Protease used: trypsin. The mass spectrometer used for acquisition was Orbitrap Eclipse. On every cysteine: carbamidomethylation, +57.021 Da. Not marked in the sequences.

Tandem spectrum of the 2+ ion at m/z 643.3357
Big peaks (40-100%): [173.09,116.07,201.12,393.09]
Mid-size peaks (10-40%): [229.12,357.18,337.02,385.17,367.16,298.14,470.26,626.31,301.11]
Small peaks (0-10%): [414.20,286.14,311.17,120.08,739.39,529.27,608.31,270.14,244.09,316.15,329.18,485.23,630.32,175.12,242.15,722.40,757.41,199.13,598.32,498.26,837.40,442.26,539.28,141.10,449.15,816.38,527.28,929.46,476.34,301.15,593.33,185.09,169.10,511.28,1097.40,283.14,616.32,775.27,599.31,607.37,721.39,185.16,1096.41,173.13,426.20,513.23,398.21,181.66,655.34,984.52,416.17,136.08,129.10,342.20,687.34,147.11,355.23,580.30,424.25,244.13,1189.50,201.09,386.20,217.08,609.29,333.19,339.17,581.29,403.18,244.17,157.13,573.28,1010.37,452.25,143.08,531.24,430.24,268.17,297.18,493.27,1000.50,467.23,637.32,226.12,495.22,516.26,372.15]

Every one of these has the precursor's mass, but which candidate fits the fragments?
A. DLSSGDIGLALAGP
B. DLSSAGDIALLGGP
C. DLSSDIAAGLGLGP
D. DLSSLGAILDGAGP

D, namely DLSSLGAILDGAGP. Matched fragment ions of the b and y series: 7 for A, 6 for B, 6 for C and 11 for D.

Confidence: confident
Explained peaks: 116.07 y1; 173.09 y2; 201.12 a2; 226.12 y3-H2O; 229.12 b2; 242.15 LGA internal; 244.09 DGA internal; 244.13 y3; 283.14 y4-H2O; 286.14 LDG internal; 298.14 b3-H2O; 301.11 DGAG internal; 301.15 y4; 316.15 b3; 329.18 SLGA internal; 342.20 ILD internal; 355.23 LGAI internal; 357.18 LDGA internal; 385.17 b4-H2O; 403.18 b4; 416.17 y5; 498.26 b5-H2O; 516.26 b5; 573.28 b6; 626.31 b7-H2O; 739.39 b8-H2O; 757.41 b8